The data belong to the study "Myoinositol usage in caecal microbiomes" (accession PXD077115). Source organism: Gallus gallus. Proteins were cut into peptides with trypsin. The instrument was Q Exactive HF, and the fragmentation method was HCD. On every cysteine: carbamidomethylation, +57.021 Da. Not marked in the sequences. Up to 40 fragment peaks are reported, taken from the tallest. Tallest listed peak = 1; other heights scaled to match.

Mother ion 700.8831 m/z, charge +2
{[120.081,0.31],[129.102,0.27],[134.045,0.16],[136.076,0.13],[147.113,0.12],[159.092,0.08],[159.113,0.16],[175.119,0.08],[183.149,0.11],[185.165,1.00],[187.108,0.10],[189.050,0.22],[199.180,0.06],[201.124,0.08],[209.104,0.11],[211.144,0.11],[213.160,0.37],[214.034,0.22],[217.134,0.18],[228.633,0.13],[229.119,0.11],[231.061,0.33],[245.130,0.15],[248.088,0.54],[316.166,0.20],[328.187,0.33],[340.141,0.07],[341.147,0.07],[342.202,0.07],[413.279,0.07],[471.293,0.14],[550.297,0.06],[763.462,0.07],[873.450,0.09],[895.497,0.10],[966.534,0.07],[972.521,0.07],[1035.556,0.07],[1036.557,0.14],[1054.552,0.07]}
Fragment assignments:
120.081	F immonium
129.102	y1-H2O
147.113	y1
183.149	a2
211.144	b2
471.293	y4
873.450	y7
972.521	y8
Likeliest peptide: LPFAVLECPNIK
Estimated confidence: probable
Modifications: only the fixed ones; Formula: C65H105N15O17S; Monoisotopic mass: 1399.7534 Da; Precursor mass error: -1.2 ppm; Cleavages seen: 5 of 11; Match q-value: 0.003; Source protein: Oligosaccharyltransferase complex subunit OSTC (OSTC, Q5ZJR3); Position in protein: 7-18; Taxon: Gallus gallus; Precursor neutral mass: 1399.752 Da; Stretches of unproven order: L1-P2, F3-A4, L6-C8, P9-I11